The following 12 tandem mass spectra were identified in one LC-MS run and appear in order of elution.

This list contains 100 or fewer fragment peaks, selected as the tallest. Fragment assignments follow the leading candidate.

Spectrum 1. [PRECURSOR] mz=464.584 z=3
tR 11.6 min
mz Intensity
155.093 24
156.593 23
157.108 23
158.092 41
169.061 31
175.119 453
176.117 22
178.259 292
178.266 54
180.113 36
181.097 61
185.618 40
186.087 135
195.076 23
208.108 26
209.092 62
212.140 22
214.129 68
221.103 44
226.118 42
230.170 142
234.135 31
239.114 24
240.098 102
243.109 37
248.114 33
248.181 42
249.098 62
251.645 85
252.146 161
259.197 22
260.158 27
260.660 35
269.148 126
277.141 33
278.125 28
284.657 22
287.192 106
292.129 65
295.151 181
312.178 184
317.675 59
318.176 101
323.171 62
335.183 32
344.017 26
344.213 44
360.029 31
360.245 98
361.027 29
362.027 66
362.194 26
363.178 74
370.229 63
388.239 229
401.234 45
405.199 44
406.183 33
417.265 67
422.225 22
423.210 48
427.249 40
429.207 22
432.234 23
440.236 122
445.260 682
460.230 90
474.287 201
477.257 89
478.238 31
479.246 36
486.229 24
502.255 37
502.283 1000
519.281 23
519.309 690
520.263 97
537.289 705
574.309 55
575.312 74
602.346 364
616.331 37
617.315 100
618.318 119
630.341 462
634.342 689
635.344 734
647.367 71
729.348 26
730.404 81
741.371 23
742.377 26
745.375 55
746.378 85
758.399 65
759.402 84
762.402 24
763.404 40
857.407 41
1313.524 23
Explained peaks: y1 +R at 175.119; y2 +H at 312.178; y2²⁺ at 156.593; y3 +Q at 440.236; y4 +P at 537.289; y4²⁺ at 269.148; y5 +P at 634.342; y5²⁺ at 317.675; y6 +Q at 762.402; b1 +(tmt)-G at 287.192; b2 +T at 388.239; b3 +G at 445.260; b4 +G at 502.283; b5 +Q at 630.341; b6 +Q at 758.399; y1-H2O at 157.108; y1-NH3 at 158.092; y2-NH3 at 295.151; y3-H2O at 422.225; y3-NH3 at 423.210; y4-H2O at 519.281; y4-NH3 at 520.263; y5-NH3 at 617.315; y6-NH3 at 745.375; b2-H2O at 370.229; b3-H2O at 427.249; b6-NH3 at 741.371; a1 at 259.197; a2 at 360.245; a3 at 417.265; a4 at 474.287; a5 at 602.346; a6 at 730.404; int(GQ) at 186.087; int(QP) at 226.118; int(GGQ) at 243.109; int(QPP) at 323.171; int(PQH) at 363.178; int(PPQH) at 460.230; intact tag at 230.170
Proposed peptide: (tmt)-GTGGQQPPQHR
Certainty: 99%
Measured neutral mass: 1390.730 Da

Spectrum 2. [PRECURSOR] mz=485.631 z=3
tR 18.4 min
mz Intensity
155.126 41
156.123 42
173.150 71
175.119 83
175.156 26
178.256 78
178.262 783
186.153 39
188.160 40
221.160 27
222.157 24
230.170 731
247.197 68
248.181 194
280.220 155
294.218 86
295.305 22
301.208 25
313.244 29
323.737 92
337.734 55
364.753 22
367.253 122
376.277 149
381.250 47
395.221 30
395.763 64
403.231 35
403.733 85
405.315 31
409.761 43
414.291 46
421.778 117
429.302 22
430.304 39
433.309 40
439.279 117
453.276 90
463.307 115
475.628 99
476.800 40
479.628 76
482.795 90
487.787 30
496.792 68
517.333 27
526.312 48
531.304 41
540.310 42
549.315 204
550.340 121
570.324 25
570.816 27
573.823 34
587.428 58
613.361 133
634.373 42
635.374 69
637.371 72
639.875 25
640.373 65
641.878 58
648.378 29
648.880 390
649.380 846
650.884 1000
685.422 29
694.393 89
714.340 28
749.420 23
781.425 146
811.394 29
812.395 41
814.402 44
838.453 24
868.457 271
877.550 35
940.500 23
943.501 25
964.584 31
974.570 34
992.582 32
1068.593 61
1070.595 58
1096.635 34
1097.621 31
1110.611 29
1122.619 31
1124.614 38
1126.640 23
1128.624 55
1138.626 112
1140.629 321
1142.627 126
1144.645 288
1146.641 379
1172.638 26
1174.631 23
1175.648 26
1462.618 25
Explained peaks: y1 +K(tmt) at 376.277; y2 +S at 463.307; y3 +S at 550.340; y4 +S at 637.371; y5 +G at 694.393; y6 +S at 781.425; y7 +S at 868.457; b1 +(tmt)-K(tmt) at 587.428; b1²⁺ at 294.218; b2²⁺ +S at 337.734; b3²⁺ +S at 381.250; b4²⁺ +G at 409.761; b5²⁺ +S at 453.276; b6 +S at 992.582; b6²⁺ at 496.792; b7²⁺ +S at 540.310; b6-H2O at 974.570; b6-H2O²⁺ at 487.787; b7-H2O²⁺ at 531.304; a6 at 964.584; parent-H2O³⁺ at 479.628; intact tag at 230.170
Proposed peptide: (tmt)-K(tmt)SSGSSSK(tmt)
Certainty: 99%
Measured neutral mass: 1453.871 Da

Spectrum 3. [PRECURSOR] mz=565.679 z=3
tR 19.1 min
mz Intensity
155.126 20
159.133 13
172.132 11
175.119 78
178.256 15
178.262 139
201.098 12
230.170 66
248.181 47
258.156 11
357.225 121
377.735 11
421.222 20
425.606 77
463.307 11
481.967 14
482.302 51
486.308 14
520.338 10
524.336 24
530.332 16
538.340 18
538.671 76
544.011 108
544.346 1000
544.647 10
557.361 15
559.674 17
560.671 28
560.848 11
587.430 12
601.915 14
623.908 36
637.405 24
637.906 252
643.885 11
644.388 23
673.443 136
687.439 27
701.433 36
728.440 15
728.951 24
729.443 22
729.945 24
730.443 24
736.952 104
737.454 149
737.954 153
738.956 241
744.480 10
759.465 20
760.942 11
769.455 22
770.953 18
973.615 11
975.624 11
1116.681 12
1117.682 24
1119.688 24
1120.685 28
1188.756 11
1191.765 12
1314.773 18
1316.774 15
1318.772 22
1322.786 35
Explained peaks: y1 +R at 175.119; y3 +VM(ox) at 421.222; b1 +(tmt)-K(tmt) at 587.430; b5²⁺ at 637.906; b6²⁺ +V at 687.439; y2-CH4SO at 258.156; y3-CH4SO at 357.225; parent-CH4SO³⁺ at 544.346; parent-H2O³⁺ at 559.674; intact tag at 230.170
Proposed peptide: (tmt)-K(tmt)K(tmt)QSDVM(ox)R
Certainty: 90%
Measured neutral mass: 1694.015 Da

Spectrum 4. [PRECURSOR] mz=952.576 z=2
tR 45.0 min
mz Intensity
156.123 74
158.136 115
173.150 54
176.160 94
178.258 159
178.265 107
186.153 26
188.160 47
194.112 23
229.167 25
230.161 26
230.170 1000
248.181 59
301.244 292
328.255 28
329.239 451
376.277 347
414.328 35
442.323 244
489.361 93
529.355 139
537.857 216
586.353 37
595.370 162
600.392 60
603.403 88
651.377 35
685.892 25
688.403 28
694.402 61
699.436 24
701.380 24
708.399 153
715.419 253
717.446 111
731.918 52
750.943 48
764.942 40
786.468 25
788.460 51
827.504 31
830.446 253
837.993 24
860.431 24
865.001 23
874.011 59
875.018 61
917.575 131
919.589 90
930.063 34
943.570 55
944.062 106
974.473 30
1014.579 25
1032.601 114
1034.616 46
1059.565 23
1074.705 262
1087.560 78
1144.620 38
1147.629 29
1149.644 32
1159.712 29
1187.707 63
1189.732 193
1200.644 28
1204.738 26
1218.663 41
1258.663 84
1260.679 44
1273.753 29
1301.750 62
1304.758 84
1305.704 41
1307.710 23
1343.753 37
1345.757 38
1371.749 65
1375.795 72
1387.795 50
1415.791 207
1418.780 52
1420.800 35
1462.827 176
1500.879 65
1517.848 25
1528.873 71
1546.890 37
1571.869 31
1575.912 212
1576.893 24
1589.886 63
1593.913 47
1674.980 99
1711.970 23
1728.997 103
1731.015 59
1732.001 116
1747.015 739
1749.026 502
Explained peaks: y1 +K(tmt) at 376.277; y2 +I at 489.361; y3 +N at 603.403; y4 +N at 717.446; y5 +K(tmt) at 1074.705; y5²⁺ at 537.857; y6 +D at 1189.732; y6²⁺ at 595.370; y7 +D at 1304.758; y8 +A at 1375.795; y8²⁺ at 688.403; y9 +S at 1462.827; y9²⁺ at 731.918; y10 +L at 1575.912; y10²⁺ at 788.460; b1 +(tmt)-V at 329.239; b2 +L at 442.323; b3 +S at 529.355; b4 +A at 600.392; b5 +D at 715.419; b6 +D at 830.446; b7 +K(tmt) at 1187.707; b8 +N at 1301.750; b8²⁺ at 651.377; b9 +N at 1415.791; b9²⁺ at 708.399; b10 +I at 1528.873; b10²⁺ at 764.942; y4-H2O at 699.436; a1 at 301.244; a2 at 414.328; a7 at 1159.712; a8 at 1273.753; a9 at 1387.795; a10 at 1500.879; parent-H2O²⁺ at 943.570; parent-NH3²⁺ at 944.062; int(K(tmt)NN) at 586.353; int(DK(tmt)NN) at 701.380; intact tag at 230.170
Proposed peptide: (tmt)-VLSADDK(tmt)NNIK(tmt)
Certainty: 99%
Measured neutral mass: 1903.137 Da

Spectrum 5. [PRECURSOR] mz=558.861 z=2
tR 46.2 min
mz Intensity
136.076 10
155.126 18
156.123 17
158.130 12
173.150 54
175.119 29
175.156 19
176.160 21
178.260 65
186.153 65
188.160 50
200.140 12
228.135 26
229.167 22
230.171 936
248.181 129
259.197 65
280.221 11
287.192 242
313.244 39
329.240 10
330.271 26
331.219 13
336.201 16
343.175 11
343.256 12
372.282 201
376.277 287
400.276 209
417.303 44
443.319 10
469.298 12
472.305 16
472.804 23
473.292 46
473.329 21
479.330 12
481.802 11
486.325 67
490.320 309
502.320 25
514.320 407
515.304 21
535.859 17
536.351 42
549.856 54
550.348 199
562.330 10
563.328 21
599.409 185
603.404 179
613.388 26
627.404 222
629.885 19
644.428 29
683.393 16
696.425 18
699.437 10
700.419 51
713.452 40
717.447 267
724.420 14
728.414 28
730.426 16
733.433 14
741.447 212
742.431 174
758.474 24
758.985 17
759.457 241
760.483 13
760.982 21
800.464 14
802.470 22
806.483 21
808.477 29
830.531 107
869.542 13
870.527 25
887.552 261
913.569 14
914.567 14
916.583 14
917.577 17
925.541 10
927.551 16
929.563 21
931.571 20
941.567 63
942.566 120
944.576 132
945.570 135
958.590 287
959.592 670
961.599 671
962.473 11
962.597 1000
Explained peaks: y1 +K(tmt) at 376.277; y3 +GG at 490.320; y4 +L at 603.404; y6 +GG at 717.447; b1 +(tmt)-L at 343.256; b2 +G at 400.276; b4 +GG at 514.320; b5 +L at 627.404; b7 +GG at 741.447; y3-H2O at 472.305; y3-NH3 at 473.292; y6-NH3 at 700.419; a2 at 372.282; a4 at 486.325; a5 at 599.409; a7 at 713.452; parent-H2O²⁺ at 549.856; parent-NH3²⁺ at 550.348; int(GGL) at 228.135; intact tag at 230.171
Proposed peptide: (tmt)-LGGGLGGK(tmt)
Certainty: 85%
Measured neutral mass: 1115.707 Da

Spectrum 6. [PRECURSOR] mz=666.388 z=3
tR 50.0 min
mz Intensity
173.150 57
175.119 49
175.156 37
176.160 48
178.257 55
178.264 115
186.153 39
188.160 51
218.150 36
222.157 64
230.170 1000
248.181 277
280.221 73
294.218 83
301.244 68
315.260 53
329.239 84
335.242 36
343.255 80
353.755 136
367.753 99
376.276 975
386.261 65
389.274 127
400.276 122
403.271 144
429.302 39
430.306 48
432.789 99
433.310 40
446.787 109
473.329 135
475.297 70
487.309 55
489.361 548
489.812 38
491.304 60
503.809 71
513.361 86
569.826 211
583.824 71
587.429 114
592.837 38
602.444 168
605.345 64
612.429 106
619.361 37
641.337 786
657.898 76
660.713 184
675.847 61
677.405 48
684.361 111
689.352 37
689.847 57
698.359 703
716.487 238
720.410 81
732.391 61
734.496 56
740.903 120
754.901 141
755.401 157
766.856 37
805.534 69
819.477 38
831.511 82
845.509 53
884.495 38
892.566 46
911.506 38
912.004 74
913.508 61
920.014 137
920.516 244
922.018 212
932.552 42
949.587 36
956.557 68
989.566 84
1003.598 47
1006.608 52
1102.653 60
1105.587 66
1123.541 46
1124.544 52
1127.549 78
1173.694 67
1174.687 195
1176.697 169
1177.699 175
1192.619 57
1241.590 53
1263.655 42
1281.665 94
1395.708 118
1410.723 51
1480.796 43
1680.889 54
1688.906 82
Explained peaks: y1 +K(tmt) at 376.276; y2 +I at 489.361; y3 +L at 602.444; y4 +N at 716.487; y5 +D at 831.511; y8 +GGC(cam) at 1105.587; y9 +S at 1192.619; y10 +A at 1263.655; y11 +F at 1410.723; b1 +(tmt)-K(tmt) at 587.429; b1²⁺ at 294.218; b2 +F at 734.496; b2²⁺ at 367.753; b3 +A at 805.534; b3²⁺ at 403.271; b4 +S at 892.566; b4²⁺ at 446.787; b5 +G at 949.587; b5²⁺ at 475.297; b6 +G at 1006.608; b6²⁺ at 503.809; b7²⁺ +C(cam) at 583.824; b8 +D at 1281.665; b8²⁺ at 641.337; b9 +N at 1395.708; b9²⁺ at 698.359; b10²⁺ +L at 754.901; b5-NH3 at 932.552; b9-H2O²⁺ at 689.352; b9-NH3²⁺ at 689.847; parent-NH3³⁺ at 660.713; intact tag at 230.170; b10²⁺ 13C at 755.401
Proposed peptide: (tmt)-K(tmt)FASGGC(cam)DNLIK(tmt)
Certainty: 99%
Measured neutral mass: 1996.142 Da

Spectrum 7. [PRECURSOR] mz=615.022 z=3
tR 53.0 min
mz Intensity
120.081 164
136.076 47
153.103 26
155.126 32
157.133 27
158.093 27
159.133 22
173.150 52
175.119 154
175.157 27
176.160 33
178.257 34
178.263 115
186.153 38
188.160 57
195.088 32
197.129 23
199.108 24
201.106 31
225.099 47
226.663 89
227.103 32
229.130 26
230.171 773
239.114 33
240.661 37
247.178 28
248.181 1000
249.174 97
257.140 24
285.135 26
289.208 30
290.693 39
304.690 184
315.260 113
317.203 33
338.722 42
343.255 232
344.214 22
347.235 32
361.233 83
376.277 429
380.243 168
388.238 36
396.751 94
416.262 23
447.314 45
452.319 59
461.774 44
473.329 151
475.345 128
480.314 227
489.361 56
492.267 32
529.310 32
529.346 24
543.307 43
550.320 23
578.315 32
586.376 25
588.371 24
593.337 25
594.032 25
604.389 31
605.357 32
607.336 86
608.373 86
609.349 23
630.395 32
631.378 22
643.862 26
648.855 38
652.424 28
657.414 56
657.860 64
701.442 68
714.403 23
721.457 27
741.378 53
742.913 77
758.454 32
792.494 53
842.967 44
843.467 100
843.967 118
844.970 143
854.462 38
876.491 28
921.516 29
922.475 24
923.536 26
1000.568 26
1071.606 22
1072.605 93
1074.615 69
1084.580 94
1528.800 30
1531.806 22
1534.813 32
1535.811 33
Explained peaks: y1 +R at 175.119; y4 +GLA at 416.262; y5 +L at 529.346; y6 +T at 630.395; y7 +Q at 758.454; y8 +Y at 921.516; y9 +Y at 1084.580; b3²⁺ +(tmt)-GK(tmt)D at 380.243; b4²⁺ +Y at 461.774; b5²⁺ +Y at 543.307; b6²⁺ +Q at 607.336; b7²⁺ +T at 657.860; b8²⁺ +L at 714.403; b9²⁺ +G at 742.913; y1-NH3 at 158.093; y2-NH3 at 229.130; b7-H2O²⁺ at 648.855; parent-NH3³⁺ at 609.349; imm(Y) at 136.076; intact tag at 230.171
Proposed peptide: (tmt)-GK(tmt)DYYQTLGLAR
Certainty: 90%
Measured neutral mass: 1842.044 Da

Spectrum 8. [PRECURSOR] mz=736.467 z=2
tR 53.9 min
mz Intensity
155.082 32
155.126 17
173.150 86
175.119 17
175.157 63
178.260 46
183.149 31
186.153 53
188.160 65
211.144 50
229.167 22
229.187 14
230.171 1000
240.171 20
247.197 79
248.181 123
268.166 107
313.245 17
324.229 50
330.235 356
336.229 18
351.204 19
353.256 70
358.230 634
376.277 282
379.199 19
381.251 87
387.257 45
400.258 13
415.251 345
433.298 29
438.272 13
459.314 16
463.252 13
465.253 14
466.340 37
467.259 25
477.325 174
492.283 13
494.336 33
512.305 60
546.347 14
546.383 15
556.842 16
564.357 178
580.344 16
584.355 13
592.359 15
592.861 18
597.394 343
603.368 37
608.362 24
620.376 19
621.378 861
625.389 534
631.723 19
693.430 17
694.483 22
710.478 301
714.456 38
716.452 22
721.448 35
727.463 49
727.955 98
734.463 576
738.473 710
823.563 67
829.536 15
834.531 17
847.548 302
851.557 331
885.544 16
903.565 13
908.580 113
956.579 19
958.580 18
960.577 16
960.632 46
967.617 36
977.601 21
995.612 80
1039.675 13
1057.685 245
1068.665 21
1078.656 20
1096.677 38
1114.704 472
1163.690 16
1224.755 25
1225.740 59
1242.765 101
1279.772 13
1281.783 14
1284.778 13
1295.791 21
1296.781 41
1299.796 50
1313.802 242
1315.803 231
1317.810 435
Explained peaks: y1 +K(tmt) at 376.277; y2 +T at 477.325; y3 +S at 564.357; y4 +G at 621.378; y5 +I at 734.463; y6 +L at 847.548; y7 +L at 960.632; y8 +P at 1057.685; y9 +G at 1114.704; b1 +(tmt)-Q at 358.230; b2 +G at 415.251; b3 +P at 512.305; b4 +L at 625.389; b5 +L at 738.473; b6 +I at 851.557; b7 +G at 908.580; b8 +S at 995.612; y2-H2O at 459.314; y3-H2O at 546.347; y4-H2O at 603.368; y5-H2O at 716.452; y6-H2O at 829.536; y8-H2O at 1039.675; b4-NH3 at 608.362; b5-NH3 at 721.448; b6-NH3 at 834.531; b8-H2O at 977.601; b9-H2O at 1078.656; a1 at 330.235; a2 at 387.257; a4 at 597.394; a5 at 710.478; a6 at 823.563; a8 at 967.617; parent-H2O²⁺ at 727.463; parent-NH3²⁺ at 727.955; int(GP) at 155.082; int(PL-CO) at 183.149; int(PL) at 211.144; int(GPL) at 268.166; int(PLL) at 324.229; int(GPLL) at 381.251; int(PLLIG) at 494.336; intact tag at 230.171
Proposed peptide: (tmt)-QGPLLIGSTK(tmt)
Certainty: 99%
Measured neutral mass: 1470.919 Da

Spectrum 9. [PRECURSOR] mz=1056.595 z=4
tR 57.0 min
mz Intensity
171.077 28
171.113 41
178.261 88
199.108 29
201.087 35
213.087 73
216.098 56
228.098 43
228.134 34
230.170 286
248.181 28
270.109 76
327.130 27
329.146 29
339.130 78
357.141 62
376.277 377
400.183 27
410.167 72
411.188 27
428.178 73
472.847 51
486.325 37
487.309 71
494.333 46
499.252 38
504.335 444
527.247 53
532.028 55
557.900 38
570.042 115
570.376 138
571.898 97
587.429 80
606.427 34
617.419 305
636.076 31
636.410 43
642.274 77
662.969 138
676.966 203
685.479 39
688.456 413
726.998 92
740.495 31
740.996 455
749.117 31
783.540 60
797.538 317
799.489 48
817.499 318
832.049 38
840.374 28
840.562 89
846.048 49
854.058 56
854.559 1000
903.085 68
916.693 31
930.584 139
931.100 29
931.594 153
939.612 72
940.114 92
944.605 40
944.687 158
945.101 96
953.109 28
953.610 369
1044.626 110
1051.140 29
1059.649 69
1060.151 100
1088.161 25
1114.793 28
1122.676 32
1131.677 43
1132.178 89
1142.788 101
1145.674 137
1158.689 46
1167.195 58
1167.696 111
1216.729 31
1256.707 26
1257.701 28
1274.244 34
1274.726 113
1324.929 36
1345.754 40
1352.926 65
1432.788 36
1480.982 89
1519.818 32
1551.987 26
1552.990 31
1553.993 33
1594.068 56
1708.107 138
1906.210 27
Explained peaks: y1 +K(tmt) at 376.277; y2 +Q at 504.335; y3 +L at 617.419; y4 +A at 688.456; y5 +E at 817.499; y6 +L at 930.584; y7 +N at 1044.626; y8 +T at 1145.674; y9 +E at 1274.726; y10 +A at 1345.754; y11 +S at 1432.788; y12 +S at 1519.818; b1 +(tmt)-K(tmt) at 587.429; b2 +K(tmt) at 944.687; b2²⁺ at 472.847; b4 +PT at 1142.788; b4²⁺ at 571.898; b6 +PI at 1352.926; b6²⁺ at 676.966; b7 +Q at 1480.982; b7²⁺ at 740.996; b7³⁺ at 494.333; b8 +L at 1594.068; b8²⁺ at 797.538; b8³⁺ at 532.028; b9 +N at 1708.107; b9²⁺ at 854.559; b9³⁺ at 570.042; b10²⁺ +P at 903.085; b11 +T at 1906.210; b11²⁺ at 953.610; b11³⁺ at 636.076; b13²⁺ +PD at 1059.649; b14²⁺ +G at 1088.161; b15²⁺ +S at 1131.677; b16²⁺ +A at 1167.195; b17²⁺ +V at 1216.729; y2-H2O at 486.325; y2-NH3 at 487.309; y5-H2O at 799.489; y9-H2O at 1256.707; y9-NH3 at 1257.701; b9-NH3²⁺ at 846.048; b11-H2O²⁺ at 944.605; b11-NH3²⁺ at 945.101; b13-NH3²⁺ at 1051.140; b15-H2O²⁺ at 1122.676; b16-NH3²⁺ at 1158.689; a2 at 916.693; a4 at 1114.793; a6 at 1324.929; int(AV) at 171.113; int(PT) at 199.108; int(AE) at 201.087; int(PD) at 213.087; int(TN) at 216.098; int(LN) at 228.134; int(PDG) at 270.109; int(PDGS) at 357.141; int(PTPD) at 411.188; int(PDGSA) at 428.178; int(PDGSAV) at 527.247; intact tag at 230.170; b9³⁺ 13C at 570.376; b11³⁺ 13C at 636.410; y6 13C at 931.594; b13²⁺ 13C at 1060.151; b15²⁺ 13C at 1132.178; b16²⁺ 13C at 1167.696
Proposed peptide: (tmt)-K(tmt)K(tmt)PTPIQLNPTPDGSAVNGTSSAETNLEALQK(tmt)
Certainty: 99%
Measured neutral mass: 4222.351 Da

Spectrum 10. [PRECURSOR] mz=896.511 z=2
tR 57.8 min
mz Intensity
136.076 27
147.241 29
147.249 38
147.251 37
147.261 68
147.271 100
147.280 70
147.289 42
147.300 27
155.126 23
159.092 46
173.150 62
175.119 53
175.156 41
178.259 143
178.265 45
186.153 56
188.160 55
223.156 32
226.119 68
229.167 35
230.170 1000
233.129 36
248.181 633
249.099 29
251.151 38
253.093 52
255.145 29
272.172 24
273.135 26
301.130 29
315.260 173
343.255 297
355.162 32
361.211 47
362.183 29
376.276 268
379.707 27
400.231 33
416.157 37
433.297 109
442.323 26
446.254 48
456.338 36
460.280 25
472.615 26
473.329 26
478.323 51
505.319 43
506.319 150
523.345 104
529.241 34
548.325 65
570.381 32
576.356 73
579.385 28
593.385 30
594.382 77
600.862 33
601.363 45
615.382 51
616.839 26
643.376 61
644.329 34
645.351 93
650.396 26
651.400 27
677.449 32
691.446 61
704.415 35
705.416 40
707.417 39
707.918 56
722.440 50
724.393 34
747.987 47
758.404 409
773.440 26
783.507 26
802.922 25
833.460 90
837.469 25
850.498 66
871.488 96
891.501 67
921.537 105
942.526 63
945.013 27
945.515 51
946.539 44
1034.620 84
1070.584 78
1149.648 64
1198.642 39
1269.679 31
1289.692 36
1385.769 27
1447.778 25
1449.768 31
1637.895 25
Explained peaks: y1 +K(tmt) at 376.276; y2 +F at 523.345; y3 +A at 594.382; y4 +Q at 722.440; y5 +Q at 850.498; y6 +A at 921.537; y7 +I at 1034.620; y8 +D at 1149.648; y10 +YH at 1449.768; b1 +(tmt)-L at 343.255; b2 +Y at 506.319; b3 +H at 643.376; b4 +D at 758.404; b5 +I at 871.488; b6 +A at 942.526; b7 +Q at 1070.584; b8 +Q at 1198.642; b9 +A at 1269.679; y4-NH3 at 705.416; a1 at 315.260; a2 at 478.323; a3 at 615.382; int(YHD) at 416.157; int(YHDI) at 529.241; imm(Y) at 136.076; intact tag at 230.170
Proposed peptide: (tmt)-LYHDIAQQAFK(tmt)
Certainty: 99%
Measured neutral mass: 1791.007 Da

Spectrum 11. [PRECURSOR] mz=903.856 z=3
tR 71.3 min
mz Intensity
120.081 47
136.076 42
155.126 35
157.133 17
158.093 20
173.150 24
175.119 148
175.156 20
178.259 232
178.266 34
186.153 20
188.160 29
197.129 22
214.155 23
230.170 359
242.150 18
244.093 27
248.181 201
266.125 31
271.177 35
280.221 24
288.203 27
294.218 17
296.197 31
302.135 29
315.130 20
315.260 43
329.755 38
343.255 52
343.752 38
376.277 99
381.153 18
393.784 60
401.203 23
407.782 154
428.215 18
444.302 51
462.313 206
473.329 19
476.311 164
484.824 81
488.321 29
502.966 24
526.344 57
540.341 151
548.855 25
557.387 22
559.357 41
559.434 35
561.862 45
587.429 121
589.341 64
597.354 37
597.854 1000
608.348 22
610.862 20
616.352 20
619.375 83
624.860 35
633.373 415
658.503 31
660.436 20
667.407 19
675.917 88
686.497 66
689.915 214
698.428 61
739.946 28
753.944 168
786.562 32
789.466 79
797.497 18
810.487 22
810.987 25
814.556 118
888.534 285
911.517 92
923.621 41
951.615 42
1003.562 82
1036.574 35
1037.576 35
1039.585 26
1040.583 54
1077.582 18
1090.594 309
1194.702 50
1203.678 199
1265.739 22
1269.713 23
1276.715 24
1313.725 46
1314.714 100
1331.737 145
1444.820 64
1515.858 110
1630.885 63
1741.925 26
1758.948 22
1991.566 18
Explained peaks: y1 +R at 175.119; y2 +L at 288.203; y4 +SL at 488.321; y5 +A at 559.357; y7 +VM at 789.466; y8 +V at 888.534; y9 +D at 1003.562; y10 +S at 1090.594; y11 +I at 1203.678; y12 +Q at 1331.737; y13 +L at 1444.820; y14 +A at 1515.858; y15 +D at 1630.885; y16 +Q at 1758.948; b1 +(tmt)-K(tmt) at 587.429; b1²⁺ at 294.218; b2 +V at 686.497; b2²⁺ at 343.752; b3 +Q at 814.556; b3²⁺ at 407.782; b4 +H at 951.615; b4²⁺ at 476.311; b5²⁺ +Q at 540.341; b6 +D at 1194.702; b6²⁺ at 597.854; b7 +A at 1265.739; b7²⁺ at 633.373; b8²⁺ +L at 689.915; b9²⁺ +Q at 753.944; b10²⁺ +I at 810.487; b12²⁺ +SD at 911.517; y1-NH3 at 158.093; y2-NH3 at 271.177; y12-H2O at 1313.725; y12-NH3 at 1314.714; y16-NH3 at 1741.925; b6-NH3²⁺ at 589.341; b7-NH3²⁺ at 624.860; a1 at 559.434; a2 at 658.503; a3 at 786.562; a4 at 923.621; int(LQ-CO) at 214.155; int(LQ) at 242.150; int(QD) at 244.093; int(QH) at 266.125; int(SDV) at 302.135; int(QDA) at 315.130; int(HQD) at 381.153; int(SDVV) at 401.203; int(QDAL) at 428.215; intact tag at 230.170; b10²⁺ 13C at 810.987
Proposed peptide: (tmt)-K(tmt)VQHQDALQISDVVMASLLR
Certainty: 99%
Measured neutral mass: 2708.546 Da

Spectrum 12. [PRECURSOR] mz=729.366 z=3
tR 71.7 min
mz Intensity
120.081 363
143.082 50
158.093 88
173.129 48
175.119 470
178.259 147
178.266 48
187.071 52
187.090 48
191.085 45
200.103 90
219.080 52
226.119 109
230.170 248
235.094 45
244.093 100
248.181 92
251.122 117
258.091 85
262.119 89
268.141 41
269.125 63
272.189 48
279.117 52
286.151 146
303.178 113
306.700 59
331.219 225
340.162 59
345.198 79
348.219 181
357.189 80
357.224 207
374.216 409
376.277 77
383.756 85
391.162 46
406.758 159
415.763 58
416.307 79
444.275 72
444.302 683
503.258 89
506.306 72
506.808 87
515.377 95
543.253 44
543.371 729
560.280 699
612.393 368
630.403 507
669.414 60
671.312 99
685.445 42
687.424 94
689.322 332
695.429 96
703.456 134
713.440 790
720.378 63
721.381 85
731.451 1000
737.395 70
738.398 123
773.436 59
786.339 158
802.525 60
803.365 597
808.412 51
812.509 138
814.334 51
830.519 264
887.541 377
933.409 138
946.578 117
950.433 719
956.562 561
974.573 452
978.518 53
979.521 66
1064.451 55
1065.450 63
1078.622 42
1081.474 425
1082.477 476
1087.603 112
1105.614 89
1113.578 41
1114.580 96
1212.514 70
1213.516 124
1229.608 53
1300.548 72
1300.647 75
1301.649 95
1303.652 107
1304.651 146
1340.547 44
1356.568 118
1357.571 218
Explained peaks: y1 +R at 175.119; y2 +Q at 303.178; y3 +A at 374.216; y4 +E at 503.258; y5 +G at 560.280; y6 +E at 689.322; y7 +N at 803.365; y8 +F at 950.433; y9 +M at 1081.474; y10 +M at 1212.514; y12 +GS at 1356.568; b1 +(tmt)-T at 331.219; b2 +L at 444.302; b3 +V at 543.371; b4 +S at 630.403; b5 +T at 731.451; b6 +V at 830.519; b7 +G at 887.541; b8 +S at 974.573; b9 +M at 1105.614; y1-NH3 at 158.093; y2-NH3 at 286.151; y3-NH3 at 357.189; y5-NH3 at 543.253; y6-H2O at 671.312; y7-NH3 at 786.339; y8-NH3 at 933.409; y9-NH3 at 1064.451; b4-H2O at 612.393; b5-H2O at 713.440; b6-H2O at 812.509; b8-H2O at 956.562; b9-H2O at 1087.603; a2 at 416.307; a3 at 515.377; a5 at 703.456; a6 at 802.525; a8 at 946.578; int(EG) at 187.071; int(SM-CO) at 191.085; int(AQ) at 200.103; int(SM) at 219.080; int(NE) at 244.093; int(MF-CO) at 251.122; int(FN) at 262.119; int(MF) at 279.117; int(FNE) at 391.162; imm(F) at 120.081; intact tag at 230.170; y9-NH3 13C at 1065.450; y9 13C at 1082.477
Proposed peptide: (tmt)-TLVSTVGSMMFNEGEAQR
Certainty: 99%
Measured neutral mass: 2185.076 Da

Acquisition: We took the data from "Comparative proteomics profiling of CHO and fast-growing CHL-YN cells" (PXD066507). Material from Cricetulus griseus was analysed. Recorded for this sample: tmt channels: CHO-K1-IgG cells, CHL-YN-IgG cells, lung tissue (triplicates); fraction: 24. Enzyme used for proteolysis: trypsin. The fragmentation method was HCD, and the measurements were made on Orbitrap Fusion Lumos.